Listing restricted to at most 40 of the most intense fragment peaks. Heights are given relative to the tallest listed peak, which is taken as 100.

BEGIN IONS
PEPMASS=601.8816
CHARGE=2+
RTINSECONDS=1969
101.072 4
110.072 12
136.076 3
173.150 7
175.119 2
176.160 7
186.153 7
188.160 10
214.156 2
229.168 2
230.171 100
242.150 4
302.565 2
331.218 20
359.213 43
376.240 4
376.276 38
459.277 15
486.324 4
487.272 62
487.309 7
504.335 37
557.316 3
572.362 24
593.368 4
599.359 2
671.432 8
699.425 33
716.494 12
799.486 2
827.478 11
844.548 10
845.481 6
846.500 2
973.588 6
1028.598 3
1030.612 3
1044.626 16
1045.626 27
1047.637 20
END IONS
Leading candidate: [+229.1629]-EINLAGK[+229.1629] (0.40); or something else (0.60)
Assigned peaks:
intact tag	230.171
b1	359.213
y1	376.276
y3	504.335
b4	699.425
a1	331.218
b6	827.478
y6	844.548
a4	671.432
y3-17	487.309
precursor-17^2	593.368
y3-18	486.324
int. LAG	242.150
a6	799.486

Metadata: Sampled organism(s): Mus musculus. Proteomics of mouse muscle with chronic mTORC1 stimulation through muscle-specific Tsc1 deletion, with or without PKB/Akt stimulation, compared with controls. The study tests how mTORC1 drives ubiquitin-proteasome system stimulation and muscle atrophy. The sample: material: skeletal muscle. The proteins were cleaved with trypsin. The instrument used was Q Exactive HF.